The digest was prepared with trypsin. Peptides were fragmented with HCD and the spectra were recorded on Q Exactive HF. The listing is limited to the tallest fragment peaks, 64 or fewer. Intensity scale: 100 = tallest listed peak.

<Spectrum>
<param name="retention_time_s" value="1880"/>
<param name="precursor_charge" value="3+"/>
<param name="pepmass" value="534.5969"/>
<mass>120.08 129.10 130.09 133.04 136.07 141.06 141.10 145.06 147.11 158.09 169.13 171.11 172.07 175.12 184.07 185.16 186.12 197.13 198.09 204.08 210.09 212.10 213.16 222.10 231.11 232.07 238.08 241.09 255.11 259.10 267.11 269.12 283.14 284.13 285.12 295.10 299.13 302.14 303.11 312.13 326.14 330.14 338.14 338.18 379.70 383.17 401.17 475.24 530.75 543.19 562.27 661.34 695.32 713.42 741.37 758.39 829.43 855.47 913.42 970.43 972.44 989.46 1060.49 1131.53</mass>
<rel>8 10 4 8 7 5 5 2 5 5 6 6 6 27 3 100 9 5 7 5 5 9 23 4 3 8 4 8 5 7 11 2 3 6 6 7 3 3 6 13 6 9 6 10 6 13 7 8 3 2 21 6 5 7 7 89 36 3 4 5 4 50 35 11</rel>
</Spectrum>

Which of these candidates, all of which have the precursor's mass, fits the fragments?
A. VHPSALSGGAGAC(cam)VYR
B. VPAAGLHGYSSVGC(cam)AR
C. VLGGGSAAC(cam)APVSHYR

Answer: C (VLGGGSAAC(cam)APVSHYR).

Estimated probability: 99%
What each peak is: C(cam) immonium = 133.04; Y immonium = 136.07; int. GS = 145.06; y1-NH3 = 158.09; int. PV-CO = 169.13; int. LG = 171.11; int. GGG = 172.07; y1 = 175.12; a2 = 185.16; int. PV = 197.13; int. AC(cam)-CO = 204.08; b2 = 213.16; int. AC(cam) = 232.07; int. GGGS = 259.10; int. AAC(cam) = 303.11; y2 = 338.18; y6++ = 379.70; y3 = 475.24; y9++ = 530.75; y4 = 562.27; y5 = 661.34; y14++ = 695.32; y6-NH3 = 741.37; y6 = 758.39; y7 = 829.43; y8-NH3 = 972.44; y8 = 989.46; y9 = 1060.49; y10 = 1131.53